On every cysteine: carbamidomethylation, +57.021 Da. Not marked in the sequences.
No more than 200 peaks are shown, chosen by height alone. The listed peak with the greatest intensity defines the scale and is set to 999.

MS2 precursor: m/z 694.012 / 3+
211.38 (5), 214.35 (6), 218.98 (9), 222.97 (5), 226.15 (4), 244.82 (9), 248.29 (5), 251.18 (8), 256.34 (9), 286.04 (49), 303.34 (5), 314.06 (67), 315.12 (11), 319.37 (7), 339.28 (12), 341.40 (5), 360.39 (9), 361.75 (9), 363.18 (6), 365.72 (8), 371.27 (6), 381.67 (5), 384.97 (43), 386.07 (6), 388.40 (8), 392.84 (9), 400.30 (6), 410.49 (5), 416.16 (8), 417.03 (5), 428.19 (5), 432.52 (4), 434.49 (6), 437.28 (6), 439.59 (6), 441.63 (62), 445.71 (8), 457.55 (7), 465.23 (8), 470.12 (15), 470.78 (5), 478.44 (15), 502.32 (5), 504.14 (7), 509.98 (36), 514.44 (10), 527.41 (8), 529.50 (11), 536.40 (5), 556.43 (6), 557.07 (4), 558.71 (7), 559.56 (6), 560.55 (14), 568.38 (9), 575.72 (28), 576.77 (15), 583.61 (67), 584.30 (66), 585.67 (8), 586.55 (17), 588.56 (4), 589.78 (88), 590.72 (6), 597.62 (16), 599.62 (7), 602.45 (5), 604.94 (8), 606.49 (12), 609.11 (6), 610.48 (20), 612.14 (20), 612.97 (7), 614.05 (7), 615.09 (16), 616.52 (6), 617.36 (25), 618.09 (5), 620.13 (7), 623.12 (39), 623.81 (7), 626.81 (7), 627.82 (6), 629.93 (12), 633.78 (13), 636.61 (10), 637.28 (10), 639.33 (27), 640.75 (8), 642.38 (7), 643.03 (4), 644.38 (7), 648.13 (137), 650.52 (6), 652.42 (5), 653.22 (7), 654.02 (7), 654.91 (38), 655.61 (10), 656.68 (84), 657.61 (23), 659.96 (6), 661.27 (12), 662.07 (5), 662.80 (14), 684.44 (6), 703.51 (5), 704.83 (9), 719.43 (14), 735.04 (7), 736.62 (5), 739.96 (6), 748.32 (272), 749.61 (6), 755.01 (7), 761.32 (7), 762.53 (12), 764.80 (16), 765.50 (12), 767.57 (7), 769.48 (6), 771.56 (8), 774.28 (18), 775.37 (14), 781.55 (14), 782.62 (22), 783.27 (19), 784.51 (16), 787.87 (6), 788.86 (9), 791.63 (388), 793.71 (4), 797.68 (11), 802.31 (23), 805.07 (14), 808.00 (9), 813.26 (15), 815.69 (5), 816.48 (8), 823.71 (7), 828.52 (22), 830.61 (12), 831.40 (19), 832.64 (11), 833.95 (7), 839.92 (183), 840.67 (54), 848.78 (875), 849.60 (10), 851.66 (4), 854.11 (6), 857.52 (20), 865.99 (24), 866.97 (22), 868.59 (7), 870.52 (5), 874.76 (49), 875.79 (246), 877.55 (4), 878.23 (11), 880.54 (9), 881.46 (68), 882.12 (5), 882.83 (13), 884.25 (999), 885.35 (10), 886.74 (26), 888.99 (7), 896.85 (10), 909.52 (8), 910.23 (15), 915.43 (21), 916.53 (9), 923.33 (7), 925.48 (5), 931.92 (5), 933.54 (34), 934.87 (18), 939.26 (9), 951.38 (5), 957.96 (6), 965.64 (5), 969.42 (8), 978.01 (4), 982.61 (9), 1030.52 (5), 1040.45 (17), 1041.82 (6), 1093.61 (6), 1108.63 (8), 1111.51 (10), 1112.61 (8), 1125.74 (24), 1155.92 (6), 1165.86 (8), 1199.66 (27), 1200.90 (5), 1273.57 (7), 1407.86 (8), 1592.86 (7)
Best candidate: [Acetyl]-GDVANSSIEFHPKPQQQR (prob. 99%)
Mods: acetylation on the N-terminus
Chemical formula: C89H138N28O30
Calculated mass: 2079.0134 Da
Bonds covered: 10 of 17
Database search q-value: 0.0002
Protein: Calcium-transporting ATPase (ATP2B3, F1MS16)
Species: Bos taurus
Observed mass: 2079.014 Da
Order not shown by the fragments: G1-D2, S7-I8, P12-K13, P14-R18
Peak annotations:
| m/z | ion |
|---|---|
| 656.68 | y5 |
| 881.46 | y7 |
| 509.98 | y8(2+) |
| 648.13 | y10(2+) |
| 748.32 | y12(2+) |
| 791.63 | y13(2+) |
| 848.78 | y14(2+) |
| 884.25 | y15(2+) |
| 589.78 | y15(3+) |
| 933.54 | y16(2+) |
| 314.06 | b3 |
| 384.97 | b4 |
| 915.43 | b9 |
| 1199.66 | b11 |
| 782.62 | y13-H2O(2+) |
| 875.79 | y15-NH3(2+) |
| 839.92 | y14-NH3(2+) or y14-H2O(2+) |
| 386.07 | b4+i |
| 657.61 | y5+i |
| 916.53 | b9+i |

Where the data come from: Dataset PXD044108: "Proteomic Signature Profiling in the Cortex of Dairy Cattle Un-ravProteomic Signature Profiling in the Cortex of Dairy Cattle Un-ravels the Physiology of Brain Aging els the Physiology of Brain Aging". The analysed material came from Bos taurus. Digestion was done with trypsin. Fragmentation was carried out by CID, with LTQ Orbitrap as the instrument. Fragment m/z values are accurate only to about 0.5.